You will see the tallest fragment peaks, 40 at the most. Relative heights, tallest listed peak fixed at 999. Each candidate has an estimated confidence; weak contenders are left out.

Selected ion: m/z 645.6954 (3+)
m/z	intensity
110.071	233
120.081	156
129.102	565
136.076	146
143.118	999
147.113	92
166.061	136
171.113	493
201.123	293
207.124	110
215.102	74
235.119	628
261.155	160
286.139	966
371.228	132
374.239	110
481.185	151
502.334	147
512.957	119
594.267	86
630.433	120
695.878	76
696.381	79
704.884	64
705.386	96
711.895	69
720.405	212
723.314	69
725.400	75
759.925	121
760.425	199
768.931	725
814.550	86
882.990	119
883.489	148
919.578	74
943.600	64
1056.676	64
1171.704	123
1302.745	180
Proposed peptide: AVDIPHMDIEALKKLNK
Conf.: 99%
Other possibilities: nothing close
Calculated mass: 1934.0659 Da; Error: -0.8 ppm; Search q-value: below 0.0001; Organism: Homo sapiens; Precursor neutral mass: 1934.064 Da
Peaks accounted for: 143.118 [a2], 286.139 [b3], 768.931 [y13^2+], 235.119 [internal-PH], 129.102 [y1-H2O], 171.113 [b2], 110.071 [imm. H], 720.405 [y12^2+], 760.425 [y13-NH3^2+], 1302.745 [y11], 261.155 [y2], 481.185 [internal-PHMD], 883.489 [y15^2+ isotope], 502.334 [y4], 1171.704 [y10], 759.925 [y13-H2O^2+], 630.433 [y5], 882.990 [y15^2+], 207.124 [internal-PH-CO], 374.239 [y3], 147.113 [y1], 814.550 [y7], 594.267 [internal-PHMDI], 215.102 [internal-VD], 723.314 [internal-PHMDIE], 711.895 [y12-NH3^2+], 1056.676 [y9], 943.600 [y8]

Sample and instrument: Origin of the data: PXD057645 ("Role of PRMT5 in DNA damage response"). Species sampled: Homo sapiens. The study examines PRMT5, a symmetric arginine dimethyltransferase, and its interacting nuclear and mitochondrial proteins in human cells, and evaluates arginine methylation of these partners. For digestion, trypsin was used. MS/MS on Orbitrap Exploris 240, fragmentation by HCD.